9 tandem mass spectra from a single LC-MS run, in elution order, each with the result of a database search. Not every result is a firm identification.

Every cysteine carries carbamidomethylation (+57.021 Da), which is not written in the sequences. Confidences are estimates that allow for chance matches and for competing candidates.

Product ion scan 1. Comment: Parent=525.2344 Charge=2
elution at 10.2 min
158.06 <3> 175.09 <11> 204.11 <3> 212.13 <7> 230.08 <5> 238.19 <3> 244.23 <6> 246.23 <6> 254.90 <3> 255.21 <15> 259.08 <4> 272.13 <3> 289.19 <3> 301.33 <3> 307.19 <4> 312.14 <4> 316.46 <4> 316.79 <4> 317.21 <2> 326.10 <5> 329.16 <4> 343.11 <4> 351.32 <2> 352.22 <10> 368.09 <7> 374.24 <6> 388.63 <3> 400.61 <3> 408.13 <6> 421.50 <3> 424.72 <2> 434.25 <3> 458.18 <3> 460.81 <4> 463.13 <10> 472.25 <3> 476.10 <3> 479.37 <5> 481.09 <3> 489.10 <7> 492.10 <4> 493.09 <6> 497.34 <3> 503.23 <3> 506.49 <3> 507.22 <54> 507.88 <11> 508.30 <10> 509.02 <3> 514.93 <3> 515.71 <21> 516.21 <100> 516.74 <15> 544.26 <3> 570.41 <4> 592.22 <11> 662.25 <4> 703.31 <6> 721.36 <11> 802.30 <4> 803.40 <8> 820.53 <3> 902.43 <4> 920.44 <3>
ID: QTVEECQR
Confidence: 90%
Alternative assignments: none
Mods: only the fixed ones; Molecular formula: C40H68N14O17S; Calculated monoisotopic mass: 1048.4608 Da; From protein: Apple domain-containing protein (AB1Y20_016331, A0AB34ICG1); Precursor neutral mass: 1048.454 Da
Assigned peaks:
158.06  y1-NH3
175.09  y1
212.13  b2-H2O
230.08  b2
312.14  b3-NH3
329.16  b3
352.22  y5-H2O++
458.18  b4
463.13  y3
516.21  prec-H2O++
592.22  y4
703.31  y5-H2O
721.36  y5
802.30  y6-H2O
803.40  y6-NH3

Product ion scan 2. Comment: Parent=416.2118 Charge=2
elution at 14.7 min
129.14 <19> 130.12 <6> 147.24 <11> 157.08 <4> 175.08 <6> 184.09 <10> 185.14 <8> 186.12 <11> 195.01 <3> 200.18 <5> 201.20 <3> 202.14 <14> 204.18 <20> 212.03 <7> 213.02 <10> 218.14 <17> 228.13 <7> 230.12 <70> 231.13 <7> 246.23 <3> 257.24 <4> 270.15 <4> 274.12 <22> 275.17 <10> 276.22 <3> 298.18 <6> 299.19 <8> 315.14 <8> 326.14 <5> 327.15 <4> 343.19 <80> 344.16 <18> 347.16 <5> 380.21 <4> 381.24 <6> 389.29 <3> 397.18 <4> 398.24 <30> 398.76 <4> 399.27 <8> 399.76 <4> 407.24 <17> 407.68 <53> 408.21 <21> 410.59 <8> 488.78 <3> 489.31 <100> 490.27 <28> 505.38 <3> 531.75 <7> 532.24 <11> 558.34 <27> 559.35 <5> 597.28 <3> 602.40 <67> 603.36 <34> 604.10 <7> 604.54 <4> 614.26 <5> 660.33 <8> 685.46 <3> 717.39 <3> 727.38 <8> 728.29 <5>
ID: NDIAAEAK
Confidence: 95%
Alternative assignments: none
Mods: none; Molecular formula: C34H58N10O14; Calculated monoisotopic mass: 830.4134 Da; Precursor neutral mass: 830.409 Da
Assigned peaks:
129.14  y1-H2O
147.24  y1
200.18  y2-H2O
202.14  a2
212.03  b2-H2O
213.02  b2-NH3
218.14  y2
230.12  b2
315.14  a3
326.14  b3-NH3
343.19  b3
347.16  y3
397.18  b4-NH3
407.68  prec-H2O++
489.31  y5
490.27  y5 isotope
597.28  b6-NH3
602.40  y6
603.36  y6 isotope
614.26  b6
685.46  b7
717.39  y7

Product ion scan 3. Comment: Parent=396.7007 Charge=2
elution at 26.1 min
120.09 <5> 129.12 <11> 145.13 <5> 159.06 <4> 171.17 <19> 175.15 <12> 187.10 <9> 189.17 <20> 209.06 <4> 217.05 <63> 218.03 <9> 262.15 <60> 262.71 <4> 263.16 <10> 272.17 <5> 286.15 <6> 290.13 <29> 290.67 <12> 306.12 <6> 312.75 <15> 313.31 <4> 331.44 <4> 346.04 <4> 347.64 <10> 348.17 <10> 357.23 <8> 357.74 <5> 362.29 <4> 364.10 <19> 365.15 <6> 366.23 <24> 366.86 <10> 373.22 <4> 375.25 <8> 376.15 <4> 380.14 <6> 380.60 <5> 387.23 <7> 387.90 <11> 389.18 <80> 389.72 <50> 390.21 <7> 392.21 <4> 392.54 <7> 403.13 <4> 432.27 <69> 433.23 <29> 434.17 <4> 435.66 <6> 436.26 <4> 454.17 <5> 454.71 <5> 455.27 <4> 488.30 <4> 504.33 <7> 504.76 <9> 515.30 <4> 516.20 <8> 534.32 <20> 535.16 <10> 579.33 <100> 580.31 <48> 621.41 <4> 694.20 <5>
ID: not identified
Precursor neutral mass: 791.387 Da

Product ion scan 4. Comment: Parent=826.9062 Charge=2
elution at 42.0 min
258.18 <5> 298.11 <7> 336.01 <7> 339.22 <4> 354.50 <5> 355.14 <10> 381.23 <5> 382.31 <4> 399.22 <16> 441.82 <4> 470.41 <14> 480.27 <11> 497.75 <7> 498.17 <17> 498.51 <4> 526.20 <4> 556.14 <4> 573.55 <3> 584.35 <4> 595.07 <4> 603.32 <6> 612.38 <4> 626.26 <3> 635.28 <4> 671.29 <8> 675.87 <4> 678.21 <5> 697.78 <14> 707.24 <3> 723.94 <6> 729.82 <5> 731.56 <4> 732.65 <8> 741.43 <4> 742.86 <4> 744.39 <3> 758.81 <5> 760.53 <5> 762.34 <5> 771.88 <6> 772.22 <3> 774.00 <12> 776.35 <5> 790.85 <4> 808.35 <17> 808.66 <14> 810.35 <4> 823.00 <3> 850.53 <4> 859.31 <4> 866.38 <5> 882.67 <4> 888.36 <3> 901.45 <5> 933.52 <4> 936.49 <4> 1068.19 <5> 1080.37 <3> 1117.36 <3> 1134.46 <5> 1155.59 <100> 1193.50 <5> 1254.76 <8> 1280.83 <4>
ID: TPEAVPAQGASAAEEPK
Confidence: 90%
Alternative assignments: none
Mods: none; Molecular formula: C70H113N19O27; Calculated monoisotopic mass: 1651.8053 Da; From protein: PH domain-containing protein (AB1Y20_005193, A0AB34J6J6); Precursor neutral mass: 1651.798 Da
Assigned peaks:
355.14  y3-H2O
381.23  b4-H2O
399.22  b4
470.41  a5
480.27  b5-H2O
498.17  b5
626.26  y6-H2O
731.56  y7
859.31  y9
1155.59  y12
1254.76  y13
1280.83  b14

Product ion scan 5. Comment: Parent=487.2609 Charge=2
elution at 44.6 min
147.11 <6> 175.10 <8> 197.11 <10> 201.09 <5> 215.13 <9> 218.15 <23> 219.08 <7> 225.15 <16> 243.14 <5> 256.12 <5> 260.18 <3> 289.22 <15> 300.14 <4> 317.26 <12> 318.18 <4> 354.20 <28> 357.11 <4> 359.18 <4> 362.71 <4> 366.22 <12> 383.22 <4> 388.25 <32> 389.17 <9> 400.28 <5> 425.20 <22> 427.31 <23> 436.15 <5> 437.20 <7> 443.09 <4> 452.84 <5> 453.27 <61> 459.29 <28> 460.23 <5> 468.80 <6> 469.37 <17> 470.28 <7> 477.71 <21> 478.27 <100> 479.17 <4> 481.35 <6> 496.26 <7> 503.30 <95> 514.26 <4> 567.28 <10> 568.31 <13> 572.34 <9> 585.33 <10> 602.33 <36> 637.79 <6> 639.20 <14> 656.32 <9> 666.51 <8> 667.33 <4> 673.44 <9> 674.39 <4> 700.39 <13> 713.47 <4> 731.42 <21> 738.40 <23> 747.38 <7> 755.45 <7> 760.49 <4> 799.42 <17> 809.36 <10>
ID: EIEVDAVAK
Confidence: 99%
Alternative assignments: none
Mods: none; Molecular formula: C42H72N10O16; Calculated monoisotopic mass: 972.5128 Da; From protein: Carbamoyl-phosphate synthase (glutamine-hydrolyzing) (AB1Y20_015083, A0AB34JXG6); Precursor neutral mass: 972.507 Da
Assigned peaks:
147.11  y1
201.09  y2-NH3
215.13  a2
218.15  y2
225.15  b2-H2O
243.14  b2
300.14  y3-NH3
317.26  y3
354.20  b3-H2O
366.22  y7++
388.25  y4
389.17  y4 isotope
453.27  b4-H2O
478.27  prec-H2O++
503.30  y5
568.31  b5-H2O
585.33  y6-NH3
602.33  y6
713.47  y7-H2O
731.42  y7
738.40  b7-H2O
799.42  a8
809.36  b8-H2O

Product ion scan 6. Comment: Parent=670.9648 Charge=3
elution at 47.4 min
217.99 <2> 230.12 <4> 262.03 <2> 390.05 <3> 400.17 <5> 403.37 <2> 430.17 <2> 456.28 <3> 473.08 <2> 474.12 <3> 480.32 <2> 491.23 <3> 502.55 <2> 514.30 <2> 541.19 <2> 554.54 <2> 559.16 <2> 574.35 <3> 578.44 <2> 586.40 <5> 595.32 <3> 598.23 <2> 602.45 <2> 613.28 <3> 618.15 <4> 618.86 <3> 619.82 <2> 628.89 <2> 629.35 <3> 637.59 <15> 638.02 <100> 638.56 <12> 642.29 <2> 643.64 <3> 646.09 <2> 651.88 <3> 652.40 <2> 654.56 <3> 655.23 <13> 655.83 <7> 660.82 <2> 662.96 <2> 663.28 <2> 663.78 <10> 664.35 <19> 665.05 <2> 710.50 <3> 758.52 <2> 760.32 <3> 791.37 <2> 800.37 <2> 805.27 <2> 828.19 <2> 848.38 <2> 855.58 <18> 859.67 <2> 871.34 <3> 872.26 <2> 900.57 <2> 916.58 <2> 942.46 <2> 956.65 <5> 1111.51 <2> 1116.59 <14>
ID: not identified
Precursor neutral mass: 2009.873 Da

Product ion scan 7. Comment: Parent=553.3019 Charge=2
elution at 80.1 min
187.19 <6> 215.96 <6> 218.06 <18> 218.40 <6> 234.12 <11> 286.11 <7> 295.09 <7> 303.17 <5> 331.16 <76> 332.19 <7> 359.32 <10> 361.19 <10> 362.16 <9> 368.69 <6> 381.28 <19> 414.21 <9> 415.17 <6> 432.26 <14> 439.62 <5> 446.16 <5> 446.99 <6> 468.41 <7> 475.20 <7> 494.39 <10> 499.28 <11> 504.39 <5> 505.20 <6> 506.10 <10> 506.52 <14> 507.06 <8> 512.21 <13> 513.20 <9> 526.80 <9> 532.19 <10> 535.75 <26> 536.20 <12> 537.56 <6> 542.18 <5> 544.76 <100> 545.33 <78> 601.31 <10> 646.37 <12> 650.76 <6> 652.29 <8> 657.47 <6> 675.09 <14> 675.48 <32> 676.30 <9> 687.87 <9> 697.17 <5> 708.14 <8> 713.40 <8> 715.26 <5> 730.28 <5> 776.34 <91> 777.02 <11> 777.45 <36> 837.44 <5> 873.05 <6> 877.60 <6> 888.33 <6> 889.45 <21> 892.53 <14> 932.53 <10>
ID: IDFVGVDGKR
Confidence: 30%
Alternative assignments: none
Precursor neutral mass: 1104.589 Da
Assigned peaks:
286.11  y2-NH3
303.17  y2
532.19  b5
544.76  prec-H2O++
713.40  y7-NH3
730.28  y7
877.60  y8

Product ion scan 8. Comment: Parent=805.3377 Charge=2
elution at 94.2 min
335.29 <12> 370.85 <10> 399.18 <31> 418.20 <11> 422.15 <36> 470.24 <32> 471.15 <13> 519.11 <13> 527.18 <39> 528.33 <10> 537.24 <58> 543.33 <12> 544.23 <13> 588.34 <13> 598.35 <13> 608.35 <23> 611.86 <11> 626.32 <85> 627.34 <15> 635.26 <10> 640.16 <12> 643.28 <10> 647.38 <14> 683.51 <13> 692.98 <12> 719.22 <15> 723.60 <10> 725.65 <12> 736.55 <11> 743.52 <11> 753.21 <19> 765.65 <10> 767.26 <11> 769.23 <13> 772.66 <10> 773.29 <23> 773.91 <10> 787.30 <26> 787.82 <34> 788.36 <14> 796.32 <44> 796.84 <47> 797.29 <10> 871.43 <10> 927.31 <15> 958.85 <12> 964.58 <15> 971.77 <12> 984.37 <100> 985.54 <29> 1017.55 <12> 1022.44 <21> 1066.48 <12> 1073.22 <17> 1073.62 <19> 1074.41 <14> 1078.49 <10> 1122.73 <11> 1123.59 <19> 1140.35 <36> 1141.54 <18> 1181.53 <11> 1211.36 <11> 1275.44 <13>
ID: no confident match
Precursor neutral mass: 1608.661 Da

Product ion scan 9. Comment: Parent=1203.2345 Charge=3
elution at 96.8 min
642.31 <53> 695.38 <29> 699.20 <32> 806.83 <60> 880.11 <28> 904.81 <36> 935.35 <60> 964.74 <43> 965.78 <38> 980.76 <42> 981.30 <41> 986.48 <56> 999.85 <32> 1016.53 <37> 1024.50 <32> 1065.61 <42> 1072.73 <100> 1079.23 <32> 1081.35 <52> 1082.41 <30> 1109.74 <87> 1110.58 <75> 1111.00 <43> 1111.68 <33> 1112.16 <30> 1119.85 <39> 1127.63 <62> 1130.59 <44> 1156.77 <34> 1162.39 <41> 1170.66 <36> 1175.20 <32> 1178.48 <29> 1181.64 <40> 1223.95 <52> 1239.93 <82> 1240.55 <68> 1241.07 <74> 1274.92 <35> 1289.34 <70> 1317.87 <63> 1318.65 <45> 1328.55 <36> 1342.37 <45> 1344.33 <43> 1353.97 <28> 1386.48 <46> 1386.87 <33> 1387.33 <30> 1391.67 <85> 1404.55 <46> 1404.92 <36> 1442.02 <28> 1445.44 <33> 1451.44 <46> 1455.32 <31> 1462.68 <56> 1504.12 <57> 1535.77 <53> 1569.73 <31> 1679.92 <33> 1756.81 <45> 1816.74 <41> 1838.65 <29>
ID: EGEGGEAKEEVVGGLDAAAWGELQLWVDGGGAHASR
Confidence: 30%
Alternative assignments: NTITILSVDRNCAAYQNFELAAGGSHADSRAER [10%]
The fragments do not clearly separate these candidates.
Precursor neutral mass: 3606.682 Da
Assigned peaks (best match):
695.38  y8-NH3
1016.53  b10
1328.55  b14
1353.97  y13
1569.73  b32++
1838.65  y17

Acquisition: Sample: Prymnesium parvum. Bottom-up label-free proteomics of the haptophyte alga Prymnesium parvum strain 12B1, aimed at finding tryptic peptides that confirm expression of the putative giant PKZILLA polyketide synthase proteins. One cell pellet was digested and injected three times as technical replicates. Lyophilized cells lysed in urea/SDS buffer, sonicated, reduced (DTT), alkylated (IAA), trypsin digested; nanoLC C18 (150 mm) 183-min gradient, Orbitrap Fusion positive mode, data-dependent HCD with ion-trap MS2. Conditions of this sample: strain: 12B1; material: lyophilized cell pellet; extract: tryptic peptides (urea/SDS lysate). Protease used: trypsin. Instrument: Orbitrap Fusion, CID. Low-resolution MS/MS; allow 0.5 m/z on fragment masses.